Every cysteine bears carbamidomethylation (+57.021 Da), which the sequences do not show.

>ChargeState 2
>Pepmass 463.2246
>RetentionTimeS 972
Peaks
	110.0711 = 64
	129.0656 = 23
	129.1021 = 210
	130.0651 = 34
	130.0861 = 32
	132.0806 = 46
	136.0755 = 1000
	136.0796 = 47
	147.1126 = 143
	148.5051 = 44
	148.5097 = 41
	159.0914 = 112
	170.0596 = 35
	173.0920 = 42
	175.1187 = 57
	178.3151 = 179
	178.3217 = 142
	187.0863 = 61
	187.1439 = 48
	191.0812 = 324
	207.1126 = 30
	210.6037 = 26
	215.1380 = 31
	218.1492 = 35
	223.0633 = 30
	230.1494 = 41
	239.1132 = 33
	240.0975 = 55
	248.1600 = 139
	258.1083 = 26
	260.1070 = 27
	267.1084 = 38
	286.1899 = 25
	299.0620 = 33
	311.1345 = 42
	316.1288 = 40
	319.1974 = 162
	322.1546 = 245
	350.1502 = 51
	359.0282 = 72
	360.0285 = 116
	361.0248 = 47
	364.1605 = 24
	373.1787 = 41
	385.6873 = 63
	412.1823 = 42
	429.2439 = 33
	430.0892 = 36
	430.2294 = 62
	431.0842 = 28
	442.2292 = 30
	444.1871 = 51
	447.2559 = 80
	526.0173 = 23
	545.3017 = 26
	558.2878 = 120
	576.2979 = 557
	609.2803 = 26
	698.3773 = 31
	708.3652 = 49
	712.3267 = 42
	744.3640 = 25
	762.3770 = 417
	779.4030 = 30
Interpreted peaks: y1 +K 147.1126, y2 +T 248.1600, y3 +A 319.1974, y4 +Q 447.2559, y5 +E 576.2979, y6 +W 762.3770, b2 +YW 350.1502, y1-H2O 129.1021, y1-NH3 130.0861, y2-H2O 230.1494, y4-H2O 429.2439, y4-NH3 430.2294, y5-H2O 558.2878, y6-H2O 744.3640, y6-NH3 2+ 373.1787, a2 322.1546, AT internal 173.0920, EQ-H2O internal 240.0975, EQ internal 258.1083, WE internal 316.1288, WEQ internal 444.1871, immonium Y 136.0755, immonium W 159.0914
Best hit: YWEQATK (confident, 99%)
PTMs: none; Elemental formula: C43H60N10O13; Monoisotopic mass: 924.4341 Da; Precursor mass error: +0.6 ppm; Share of listed intensity explained: 63%; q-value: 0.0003; Precursor neutral mass: 924.435 Da; Order not shown by the fragments: none

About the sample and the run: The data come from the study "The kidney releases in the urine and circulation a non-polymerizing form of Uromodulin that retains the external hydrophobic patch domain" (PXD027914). The sample: organism: Homo sapiens; method: Orbitrap Fusion Lumos, trypsin digest, EThcD. The proteins were cleaved with trypsin. Note that fragmentation was by HCD.